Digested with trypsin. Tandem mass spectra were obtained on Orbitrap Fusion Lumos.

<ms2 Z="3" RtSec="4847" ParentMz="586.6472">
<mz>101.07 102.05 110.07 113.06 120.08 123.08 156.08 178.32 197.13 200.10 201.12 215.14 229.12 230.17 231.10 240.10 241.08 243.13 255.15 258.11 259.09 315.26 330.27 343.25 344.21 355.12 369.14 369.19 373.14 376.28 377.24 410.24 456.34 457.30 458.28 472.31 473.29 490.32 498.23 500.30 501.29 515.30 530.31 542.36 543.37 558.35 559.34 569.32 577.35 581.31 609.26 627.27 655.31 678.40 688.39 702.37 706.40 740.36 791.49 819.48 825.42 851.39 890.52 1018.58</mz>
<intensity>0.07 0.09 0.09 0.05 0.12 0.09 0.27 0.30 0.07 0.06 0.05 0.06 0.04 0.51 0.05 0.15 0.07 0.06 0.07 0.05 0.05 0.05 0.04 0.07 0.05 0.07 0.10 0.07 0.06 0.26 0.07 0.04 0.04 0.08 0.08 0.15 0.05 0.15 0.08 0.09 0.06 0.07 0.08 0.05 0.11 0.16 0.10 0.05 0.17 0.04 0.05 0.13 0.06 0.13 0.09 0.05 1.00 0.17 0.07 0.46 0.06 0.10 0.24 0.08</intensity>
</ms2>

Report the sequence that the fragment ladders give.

The neutral mass is 1756.920 Da for the 3+ precursor at m/z 586.6472.

Series: y; read from: C-terminus; start: water plus a proton (19.018):
y1 156.08: +137.06 = H
y2 255.15: +99.07 = V
y3 369.19: +114.04 = N
y4 498.23: +129.04 = E
y5 627.27: +129.04 = E
y6 740.36: +113.09 = L/I
The gap from the last y ion to the whole peptide (MH+) is 1017.57, which corresponds to an unread stretch

The b series goes from the N-terminus, and its starting value is a proton (1.007):
b1 377.24: +376.23 = F with the terminal +229.16
b2 490.32: +113.08 = L/I
b3 577.35: +87.03 = S
b4 706.40: +129.05 = E
b5 819.48: +113.08 = L/I
b6 890.52: +71.04 = A
b7 1018.58: +128.06 = Q

With a calculated mass of 1756.920 Da, [TMT6plex]-FLSELAQLEENVH is the matched peptide. These steps cannot tell L from I.

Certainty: 99%
Peak identities:
ion	m/z
b4	706.40
cleaved tag	230.17
b5	819.48
y1	156.08
b6	890.52
y6	740.36
b3	577.35
b2-H2O	472.31
b2	490.32
y5	627.27
a4	678.40
immonium F	120.08
b3-H2O	559.34
y7-NH3	851.39
b4-H2O	688.39
immonium E	102.05
immonium H	110.07
y4	498.23
b7	1018.58
y2	255.15
immonium Q	101.07
b1	377.24
a5	791.49
y3	369.19
internal EE-H2O	241.08
internal EEN-H2O	355.12
internal EEN	373.14
internal EL-CO	215.14
internal AQ	200.10
internal EL	243.13
internal EE-CO	231.10
y5-H2O	609.26
internal LS	201.12
internal EE	259.09